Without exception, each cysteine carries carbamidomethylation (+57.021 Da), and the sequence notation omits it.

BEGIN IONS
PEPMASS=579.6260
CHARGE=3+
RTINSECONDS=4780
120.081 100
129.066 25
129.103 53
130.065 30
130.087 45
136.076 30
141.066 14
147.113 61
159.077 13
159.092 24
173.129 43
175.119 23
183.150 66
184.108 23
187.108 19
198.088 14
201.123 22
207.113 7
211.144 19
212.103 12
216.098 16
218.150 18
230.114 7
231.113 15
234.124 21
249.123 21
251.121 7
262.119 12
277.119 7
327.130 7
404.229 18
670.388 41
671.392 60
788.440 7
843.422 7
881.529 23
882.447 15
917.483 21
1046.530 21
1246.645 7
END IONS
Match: AGTNFSLEEIRDWAK
P(correct): 0.99
Modifications: none; Elemental formula: C77H117N21O25; Calculated mass: 1735.8529 Da; Matched intensity: 54%; Backbone bonds with an ion: 9 of 14; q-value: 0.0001; Precursor neutral mass: 1735.856 Da
Fragment ions: 120.08 Imm-F | 129.07 b_2 | 129.10 y_1-H2O | 130.09 y_1-NH3 | 141.07 internal GT-H2O | 147.11 y_1 | 159.08 internal GT | 159.09 Imm-W | 198.09 internal TN-H2O | 201.12 y_2-NH3 | 212.10 b_3-H2O | 216.10 internal TN | 218.15 y_2 | 230.11 b_3 | 234.12 internal NF-CO | 262.12 internal NF | 327.13 b_4-NH3 | 404.23 y_3 | 788.44 y_6 | 917.48 y_7 | 1046.53 y_8 | 1246.65 y_10

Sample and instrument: Proteins were digested with trypsin. MS used: Q Exactive.